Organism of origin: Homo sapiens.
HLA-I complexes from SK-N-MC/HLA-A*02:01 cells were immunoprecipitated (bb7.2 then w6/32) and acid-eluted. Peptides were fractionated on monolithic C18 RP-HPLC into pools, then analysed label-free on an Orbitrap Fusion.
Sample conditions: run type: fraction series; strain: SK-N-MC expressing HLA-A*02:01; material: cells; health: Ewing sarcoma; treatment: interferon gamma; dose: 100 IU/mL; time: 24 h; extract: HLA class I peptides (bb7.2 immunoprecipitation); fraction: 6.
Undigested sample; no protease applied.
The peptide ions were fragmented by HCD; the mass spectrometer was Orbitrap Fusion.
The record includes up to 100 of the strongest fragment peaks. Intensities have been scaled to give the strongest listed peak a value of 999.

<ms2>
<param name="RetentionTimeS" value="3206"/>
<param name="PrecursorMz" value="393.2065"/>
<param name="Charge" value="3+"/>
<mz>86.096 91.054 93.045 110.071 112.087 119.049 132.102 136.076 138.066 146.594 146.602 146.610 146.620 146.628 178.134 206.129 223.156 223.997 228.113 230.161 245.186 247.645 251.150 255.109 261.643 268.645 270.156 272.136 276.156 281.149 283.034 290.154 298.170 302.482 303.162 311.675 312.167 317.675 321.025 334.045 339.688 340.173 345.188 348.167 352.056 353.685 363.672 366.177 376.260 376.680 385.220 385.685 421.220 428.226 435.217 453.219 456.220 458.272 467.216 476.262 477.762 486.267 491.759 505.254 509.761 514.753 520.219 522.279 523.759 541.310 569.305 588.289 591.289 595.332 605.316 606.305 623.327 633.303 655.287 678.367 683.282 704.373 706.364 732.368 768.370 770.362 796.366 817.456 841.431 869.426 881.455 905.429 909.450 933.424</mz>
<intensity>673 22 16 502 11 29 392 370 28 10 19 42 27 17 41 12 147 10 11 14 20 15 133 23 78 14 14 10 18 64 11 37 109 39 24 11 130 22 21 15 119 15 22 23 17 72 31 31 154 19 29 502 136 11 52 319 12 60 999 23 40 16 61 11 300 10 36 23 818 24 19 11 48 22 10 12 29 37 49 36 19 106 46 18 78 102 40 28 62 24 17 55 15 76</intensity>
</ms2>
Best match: HLDRTM[Oxidation]YLL 99%
Modifications: oxidation on M6
Elemental formula: C52H84N14O15S
Monoisotopic mass: 1176.5961 Da
Mass error: +1.3 ppm
Matched intensity: 66%
Cleavages seen: 7 of 8
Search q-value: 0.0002
Source protein: Coatomer subunit beta' (COPB2, P35606)
Residues: 556-564
Taxon: Homo sapiens
Observed mass: 1176.598 Da
Residues whose order the peaks leave open: H1-L2
Marked peaks: 132.102 (y1), 245.186 (y2), 251.150 (b2), 366.177 (b3), 522.279 (b4), 261.643 (b4 2+), 623.327 (b5), 312.167 (b5 2+), 770.362 (b6), 385.685 (b6 2+), 933.424 (b7), 467.216 (b7 2+), 523.759 (b8 2+), 909.450 (y7-H2O), 348.167 (b3-H2O), 505.254 (b4-NH3), 605.316 (b5-H2O), 606.305 (b5-NH3), 303.162 (b5-H2O 2+), 706.364 (b6-CH4SO), 376.680 (b6-H2O 2+), 869.426 (b7-CH4SO), 514.753 (b8-H2O 2+), 223.156 (a2), 595.332 (a5), 905.429 (a7), 272.136 (DR internal), 385.220 (LDR internal), 486.267 (LDRT internal), 520.219 (DRTM[Oxidation] internal), 86.096 (immonium L/I), 110.071 (immonium H), 112.087 (immonium R-NH3), 136.076 (immonium Y)